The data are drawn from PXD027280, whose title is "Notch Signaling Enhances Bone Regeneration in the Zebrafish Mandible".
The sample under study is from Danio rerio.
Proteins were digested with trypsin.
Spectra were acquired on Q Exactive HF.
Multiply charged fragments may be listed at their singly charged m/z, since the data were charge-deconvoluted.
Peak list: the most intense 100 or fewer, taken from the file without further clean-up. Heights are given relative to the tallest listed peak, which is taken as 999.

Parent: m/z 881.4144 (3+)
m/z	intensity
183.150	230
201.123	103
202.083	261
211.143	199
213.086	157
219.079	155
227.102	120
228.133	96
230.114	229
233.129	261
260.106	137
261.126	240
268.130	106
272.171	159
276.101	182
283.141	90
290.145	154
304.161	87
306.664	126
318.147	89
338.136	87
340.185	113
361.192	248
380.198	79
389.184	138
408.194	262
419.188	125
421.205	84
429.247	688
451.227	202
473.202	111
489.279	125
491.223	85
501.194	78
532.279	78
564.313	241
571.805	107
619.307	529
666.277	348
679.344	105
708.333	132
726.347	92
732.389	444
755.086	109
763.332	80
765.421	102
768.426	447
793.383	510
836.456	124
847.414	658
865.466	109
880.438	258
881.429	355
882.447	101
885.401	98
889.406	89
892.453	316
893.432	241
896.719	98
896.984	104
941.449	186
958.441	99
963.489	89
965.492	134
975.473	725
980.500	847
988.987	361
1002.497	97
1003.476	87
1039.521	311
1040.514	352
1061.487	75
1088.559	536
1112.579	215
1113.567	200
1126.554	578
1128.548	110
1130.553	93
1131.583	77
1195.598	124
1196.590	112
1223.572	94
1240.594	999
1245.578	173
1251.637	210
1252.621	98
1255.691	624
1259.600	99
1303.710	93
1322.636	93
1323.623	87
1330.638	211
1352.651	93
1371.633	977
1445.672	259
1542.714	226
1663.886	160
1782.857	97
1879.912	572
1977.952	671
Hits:
1. EEPYFPPPEGFTYLQDISLEDR	99%
Molecular formula: C122H172N26O40
Precursor mass error: -0.4 ppm
Intensity explained: 24%
Source protein: Heterogeneous nuclear ribonucleoprotein U-like protein 1 (hnrnpul1l, A0A8M1RF06)
Observed mass: 2641.221 Da
What each peak is:
  290.15 y2
  338.14 b3-H2O
  408.19 internal PYF
  419.19 y3
  421.21 internal PPPE
  501.19 b4-H2O
  532.28 y4
  619.31 y5
  666.28 b5
  732.39 y6
  763.33 b6
  847.41 y7
  958.44 y8-NH3
  975.47 y8
  988.99 y17(2+)
  1088.56 y9
  1251.64 y10
  1782.86 y15
  1879.91 y16